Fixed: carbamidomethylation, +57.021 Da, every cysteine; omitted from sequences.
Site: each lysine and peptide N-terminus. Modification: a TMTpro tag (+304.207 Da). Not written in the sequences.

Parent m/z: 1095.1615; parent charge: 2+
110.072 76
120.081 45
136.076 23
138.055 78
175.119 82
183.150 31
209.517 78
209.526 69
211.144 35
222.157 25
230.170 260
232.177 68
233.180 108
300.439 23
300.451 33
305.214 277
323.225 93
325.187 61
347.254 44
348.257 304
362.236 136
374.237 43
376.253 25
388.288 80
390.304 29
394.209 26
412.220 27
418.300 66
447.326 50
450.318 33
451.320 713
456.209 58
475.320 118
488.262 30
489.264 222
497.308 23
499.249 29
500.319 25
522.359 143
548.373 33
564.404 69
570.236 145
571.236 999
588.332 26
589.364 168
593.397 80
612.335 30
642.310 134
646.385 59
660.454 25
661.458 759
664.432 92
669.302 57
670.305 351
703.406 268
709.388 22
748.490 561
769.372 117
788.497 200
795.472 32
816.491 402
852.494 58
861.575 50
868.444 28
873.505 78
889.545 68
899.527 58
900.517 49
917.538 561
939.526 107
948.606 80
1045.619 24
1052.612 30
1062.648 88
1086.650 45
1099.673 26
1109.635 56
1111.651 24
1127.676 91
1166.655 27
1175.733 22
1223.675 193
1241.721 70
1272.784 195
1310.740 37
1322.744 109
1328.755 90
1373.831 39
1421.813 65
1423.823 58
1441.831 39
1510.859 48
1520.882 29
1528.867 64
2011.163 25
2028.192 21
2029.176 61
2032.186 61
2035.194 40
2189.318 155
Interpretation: GLNGGITPLNSISPLK
Probability: 99%
Mass error: +0.4 ppm
Matched intensity: 52%
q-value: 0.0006
Species: Homo sapiens
Measured neutral mass: 2188.308 Da
Order taken from the database: none
Peak labels:
183.150 int(PL-CO)
211.144 int(PL)
305.214 whole tag
325.187 int(PLN)
362.236 b1
412.220 int(PLNS)
447.326 a2
451.320 y1
475.320 b2
564.404 y2
589.364 b3
612.335 int(PLNSIS)
646.385 b4
661.458 y3
703.406 b5
748.490 y4
788.497 a6
816.491 b6
861.575 y5
889.545 a7
899.527 b7-H2O
900.517 b7-NH3
917.538 b7
948.606 y6
1045.619 y7-NH3
1062.648 y7
1086.650 prec-NH3++
1099.673 a9
1127.676 b9
1175.733 y8
1241.721 b10
1272.784 y9
1310.740 b11-H2O
1328.755 b11
1373.831 y10
1423.823 b12-H2O
1441.831 b12
1510.859 b13-H2O
1528.867 b13
2189.318 prec

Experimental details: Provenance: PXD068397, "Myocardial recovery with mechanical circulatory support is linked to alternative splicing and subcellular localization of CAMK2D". Sample source (organism): Homo sapiens. Digest: trypsin. MS used: Q Exactive HF-X. Note that fragments of known charge are reported as if singly charged.